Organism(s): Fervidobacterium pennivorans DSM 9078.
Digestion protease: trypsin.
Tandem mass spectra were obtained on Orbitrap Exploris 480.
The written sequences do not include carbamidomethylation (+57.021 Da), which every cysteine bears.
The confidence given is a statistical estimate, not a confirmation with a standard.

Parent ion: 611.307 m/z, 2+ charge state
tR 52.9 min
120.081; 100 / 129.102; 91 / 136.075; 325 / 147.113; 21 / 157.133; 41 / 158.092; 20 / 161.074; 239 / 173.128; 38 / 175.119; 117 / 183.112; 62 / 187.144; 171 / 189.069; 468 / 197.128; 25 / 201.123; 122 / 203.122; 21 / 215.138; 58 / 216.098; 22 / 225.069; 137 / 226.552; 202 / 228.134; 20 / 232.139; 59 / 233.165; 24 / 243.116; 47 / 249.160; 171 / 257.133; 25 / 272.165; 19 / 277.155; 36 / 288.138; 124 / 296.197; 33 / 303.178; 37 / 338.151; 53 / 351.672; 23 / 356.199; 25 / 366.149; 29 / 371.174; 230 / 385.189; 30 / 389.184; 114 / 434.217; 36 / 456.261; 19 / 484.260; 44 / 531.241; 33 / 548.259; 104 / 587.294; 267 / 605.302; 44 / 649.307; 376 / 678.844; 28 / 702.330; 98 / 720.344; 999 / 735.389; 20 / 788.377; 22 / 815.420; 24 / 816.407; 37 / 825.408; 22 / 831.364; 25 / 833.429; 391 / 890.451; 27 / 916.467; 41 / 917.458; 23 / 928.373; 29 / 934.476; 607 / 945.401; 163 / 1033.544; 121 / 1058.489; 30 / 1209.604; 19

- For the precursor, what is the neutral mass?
  Neutral mass = 2 × (m/z − 1.00728) = 1220.599 Da.

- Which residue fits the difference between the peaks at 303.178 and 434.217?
  For a gap of 131.039, the match is methionine (M), with residue mass 131.040.

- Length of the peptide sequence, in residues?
  12 residues in total.

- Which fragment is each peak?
  158.09 = y1-NH3+, 161.07 = a2+, 173.13 = VT-CO internal, 175.12 = y1+, 183.11 = VT-H2O internal, 187.14 = TI-CO internal, 189.07 = b2+, 197.13 = TI-H2O internal, 201.12 = VT internal, 215.14 = TI internal, 216.10 = TN internal, 232.14 = y2+, 288.14 = b3+, 303.18 = y3+, 351.67 = y7-H2O++, 371.17 = b4-H2O+, 389.18 = b4+, 434.22 = y4+, 484.26 = b5-H2O+, 548.26 = y5+, 649.31 = y6+, 702.33 = y7-H2O+, 720.34 = y7+, 815.42 = y8-H2O+, 816.41 = y8-NH3+, 833.43 = y8+, 916.47 = y9-H2O+, 917.46 = y9-NH3+, 934.48 = y9+, 1033.54 = y10+

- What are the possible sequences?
  GMVTIATNMAGR
Certainty: near certain
Apparently also in the isolation window: YLNEDPWER, charge 2, m/z 611.28; its peaks: 277.16 = b2+, 587.29 = y4+, 831.36 = y6+, 945.40 = y7+, 1058.49 = y8+